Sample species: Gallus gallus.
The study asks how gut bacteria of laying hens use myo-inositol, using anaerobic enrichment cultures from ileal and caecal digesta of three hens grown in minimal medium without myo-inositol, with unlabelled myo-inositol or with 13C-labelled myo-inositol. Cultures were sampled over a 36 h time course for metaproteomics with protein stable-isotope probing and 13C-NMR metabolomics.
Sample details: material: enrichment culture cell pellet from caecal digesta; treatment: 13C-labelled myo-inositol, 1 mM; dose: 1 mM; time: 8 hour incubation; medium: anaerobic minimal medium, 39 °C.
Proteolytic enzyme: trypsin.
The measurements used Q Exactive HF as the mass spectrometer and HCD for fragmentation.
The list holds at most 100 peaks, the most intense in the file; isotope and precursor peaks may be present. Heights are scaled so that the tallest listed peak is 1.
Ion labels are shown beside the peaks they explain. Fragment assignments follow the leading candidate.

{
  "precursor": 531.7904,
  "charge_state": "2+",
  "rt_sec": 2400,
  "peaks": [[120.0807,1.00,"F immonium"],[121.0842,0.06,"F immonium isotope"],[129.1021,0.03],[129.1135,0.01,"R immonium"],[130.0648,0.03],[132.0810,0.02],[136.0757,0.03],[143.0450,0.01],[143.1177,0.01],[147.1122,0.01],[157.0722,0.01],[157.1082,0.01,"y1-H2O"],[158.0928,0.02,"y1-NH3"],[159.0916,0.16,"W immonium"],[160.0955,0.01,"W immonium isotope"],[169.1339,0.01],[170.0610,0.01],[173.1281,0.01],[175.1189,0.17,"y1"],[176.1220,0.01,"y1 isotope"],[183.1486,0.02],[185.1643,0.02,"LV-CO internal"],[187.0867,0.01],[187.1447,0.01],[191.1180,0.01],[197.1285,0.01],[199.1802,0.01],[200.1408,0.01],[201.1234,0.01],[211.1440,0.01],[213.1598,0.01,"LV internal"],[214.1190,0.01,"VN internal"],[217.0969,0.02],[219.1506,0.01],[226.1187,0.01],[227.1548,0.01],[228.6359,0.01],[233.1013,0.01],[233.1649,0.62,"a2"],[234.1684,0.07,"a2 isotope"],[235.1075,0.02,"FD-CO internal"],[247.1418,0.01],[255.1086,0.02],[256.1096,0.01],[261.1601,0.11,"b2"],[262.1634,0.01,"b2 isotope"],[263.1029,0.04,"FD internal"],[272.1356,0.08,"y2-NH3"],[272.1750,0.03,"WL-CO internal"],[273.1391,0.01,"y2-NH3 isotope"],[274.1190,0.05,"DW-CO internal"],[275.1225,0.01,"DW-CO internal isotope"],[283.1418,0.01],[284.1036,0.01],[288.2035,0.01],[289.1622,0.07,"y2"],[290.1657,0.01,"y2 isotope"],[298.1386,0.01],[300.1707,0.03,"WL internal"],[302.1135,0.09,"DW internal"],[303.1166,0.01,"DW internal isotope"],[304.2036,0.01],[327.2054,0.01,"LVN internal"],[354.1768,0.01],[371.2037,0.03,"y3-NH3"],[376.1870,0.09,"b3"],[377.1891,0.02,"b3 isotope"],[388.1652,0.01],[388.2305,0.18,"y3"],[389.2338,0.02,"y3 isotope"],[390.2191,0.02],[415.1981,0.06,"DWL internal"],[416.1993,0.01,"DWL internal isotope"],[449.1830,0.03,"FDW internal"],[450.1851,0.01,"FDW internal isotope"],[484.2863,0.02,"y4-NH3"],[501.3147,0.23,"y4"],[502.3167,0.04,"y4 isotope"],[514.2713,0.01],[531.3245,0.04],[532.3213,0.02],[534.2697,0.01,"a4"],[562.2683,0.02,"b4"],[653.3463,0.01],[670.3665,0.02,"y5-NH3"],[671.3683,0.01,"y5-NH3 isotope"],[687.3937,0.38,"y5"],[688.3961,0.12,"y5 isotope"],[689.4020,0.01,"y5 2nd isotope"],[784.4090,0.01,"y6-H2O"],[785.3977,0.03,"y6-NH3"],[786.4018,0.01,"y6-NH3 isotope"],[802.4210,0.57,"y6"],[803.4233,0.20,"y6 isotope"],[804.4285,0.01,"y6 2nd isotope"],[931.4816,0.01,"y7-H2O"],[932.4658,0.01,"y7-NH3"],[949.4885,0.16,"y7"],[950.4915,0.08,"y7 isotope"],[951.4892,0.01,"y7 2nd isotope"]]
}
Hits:
1) LFDWLVNR	0.99
PTMs: none | Chemical formula: C51H75N13O12 | Share of listed intensity explained: 91% | Cleavages seen: 7 of 7 | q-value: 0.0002 | Organism: Gallus gallus | Neutral mass: 1061.566 Da | Residues whose order the peaks leave open: none